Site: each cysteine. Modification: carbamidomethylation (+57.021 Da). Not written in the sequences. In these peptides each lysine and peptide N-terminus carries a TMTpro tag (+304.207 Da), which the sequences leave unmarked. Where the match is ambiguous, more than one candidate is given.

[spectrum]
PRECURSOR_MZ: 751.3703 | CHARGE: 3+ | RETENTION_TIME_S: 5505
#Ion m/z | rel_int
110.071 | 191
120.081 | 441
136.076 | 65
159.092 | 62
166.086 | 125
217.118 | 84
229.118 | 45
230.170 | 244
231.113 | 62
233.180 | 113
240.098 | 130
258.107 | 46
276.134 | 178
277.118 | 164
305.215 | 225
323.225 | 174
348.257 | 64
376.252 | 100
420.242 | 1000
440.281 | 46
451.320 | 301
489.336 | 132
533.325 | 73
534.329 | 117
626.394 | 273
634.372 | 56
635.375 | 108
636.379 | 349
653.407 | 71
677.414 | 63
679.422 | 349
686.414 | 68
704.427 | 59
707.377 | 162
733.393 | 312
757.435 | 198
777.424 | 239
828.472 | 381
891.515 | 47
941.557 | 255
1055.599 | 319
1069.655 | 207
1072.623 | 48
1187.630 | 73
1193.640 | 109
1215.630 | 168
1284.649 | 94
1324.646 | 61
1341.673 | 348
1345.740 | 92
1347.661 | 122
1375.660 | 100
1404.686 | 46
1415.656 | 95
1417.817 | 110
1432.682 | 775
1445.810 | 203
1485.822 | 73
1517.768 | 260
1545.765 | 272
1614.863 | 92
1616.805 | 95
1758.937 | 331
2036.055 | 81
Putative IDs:
  AIHMALNCCGIAGGVEQF (secure)
Elemental formula: C90[13C]7H155N25[15N]2O28S3
Monoisotopic mass: 2251.0873 Da
Mass error: +0.8 ppm
Share of listed intensity explained: 45%
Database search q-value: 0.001
Measured neutral mass: 2251.089 Da
Termini: one end was not made by the enzyme
Labelled peaks: imm H = 110.071; imm F = 120.081; y1 = 166.086; y2-H2O = 276.134; y2-NH3 = 277.118; intact tag = 305.215; a1 = 348.257; b1 = 376.252; b2 = 489.336; b3 = 626.394; b4 = 757.435; b5 = 828.472; b6 = 941.557; b7 = 1055.599; a8 = 1187.630; b8 = 1215.630; a9 = 1347.661; b9 = 1375.660; a10 = 1404.686; b10-NH3 = 1415.656; b10 = 1432.682; a11 = 1517.768; b11 = 1545.765; b12 = 1616.805

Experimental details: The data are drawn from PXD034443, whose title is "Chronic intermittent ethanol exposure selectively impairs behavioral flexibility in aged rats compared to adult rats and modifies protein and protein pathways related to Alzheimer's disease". Sample organism: Rattus norvegicus. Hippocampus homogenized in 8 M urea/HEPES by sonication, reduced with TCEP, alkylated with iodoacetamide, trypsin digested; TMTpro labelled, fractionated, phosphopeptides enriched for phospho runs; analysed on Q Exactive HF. Conditions of this sample: material: hippocampus; time: young adult (8 weeks old at start); tmt mix: ethanol gavage and water gavage rats; fraction: 7. Enzymatic digestion was performed using trypsin. The instrument used was Q Exactive HF.